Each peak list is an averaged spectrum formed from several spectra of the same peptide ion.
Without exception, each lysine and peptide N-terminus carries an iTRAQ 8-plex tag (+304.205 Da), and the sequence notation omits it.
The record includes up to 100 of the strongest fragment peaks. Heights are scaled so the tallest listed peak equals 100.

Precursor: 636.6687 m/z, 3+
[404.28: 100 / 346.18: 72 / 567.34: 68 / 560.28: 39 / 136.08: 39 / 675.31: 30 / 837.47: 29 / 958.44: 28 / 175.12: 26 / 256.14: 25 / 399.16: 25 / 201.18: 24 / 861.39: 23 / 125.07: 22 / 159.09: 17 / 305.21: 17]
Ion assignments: 404.28 b1+ | 346.18 y3+ | 567.34 b2+ | 560.28 y5+ | 136.08 Imm-Y | 675.31 y6+ | 837.47 b5+ | 958.44 y8+ | 175.12 y1+ | 399.16 int. PWD | 861.39 y7+ | 159.09 Imm-W | 305.21 intact tag
Proposed sequence: VYVGNLPWDVDNGR (99%)
Modifications: only the fixed ones
Molecular formula: C79[13C]7H130N23[15N]O25
Calculated monoisotopic mass: 1906.9844 Da
Intensity explained: 88%
Cleavages seen: 9 of 13
From protein: 31 kDa ribonucleoprotein, chloroplastic (CP31A, Q04836)
Residues: 246-259
Protein's organism: Arabidopsis thaliana
Order taken from the database: V3-N5, V10-D11, N12-G13

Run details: This sample is of Arabidopsis thaliana origin. Precursor fragmentation: HCD.